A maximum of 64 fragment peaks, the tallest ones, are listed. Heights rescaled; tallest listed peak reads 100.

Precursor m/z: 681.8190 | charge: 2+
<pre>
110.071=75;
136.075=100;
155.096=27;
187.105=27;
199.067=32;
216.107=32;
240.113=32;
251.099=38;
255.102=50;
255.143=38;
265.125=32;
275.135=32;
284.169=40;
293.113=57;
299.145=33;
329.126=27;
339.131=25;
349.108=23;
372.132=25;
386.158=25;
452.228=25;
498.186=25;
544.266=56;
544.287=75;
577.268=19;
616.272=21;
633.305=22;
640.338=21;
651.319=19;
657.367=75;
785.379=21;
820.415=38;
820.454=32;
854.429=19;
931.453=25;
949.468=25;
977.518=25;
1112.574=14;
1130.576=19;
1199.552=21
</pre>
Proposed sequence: YSYEYLGNTPR (prob. 0.99)
Modified residues: none
Calculated monoisotopic mass: 1361.6252 Da
Mass error: -1.3 ppm
Explained intensity: 33%
Bonds covered: 6 of 10
Peak identities: 136.075 imm(Y), 251.099 b(2), 255.143 y(2)-NH3, 544.287 y(5), 640.338 y(6)-NH3, 657.367 y(6), 820.415 y(7), 931.453 y(8)-H2O, 949.468 y(8), 1199.552 y(10)

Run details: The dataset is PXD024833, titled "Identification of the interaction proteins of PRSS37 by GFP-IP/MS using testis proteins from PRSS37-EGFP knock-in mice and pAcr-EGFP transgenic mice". Sample source (organism): Mus musculus. The sample: material: testis; genotype: PRSS37-EGFP knock-in heterozygous; extract: anti-GFP immunoprecipitation. Digest: trypsin. Which instrument? TripleTOF 5600.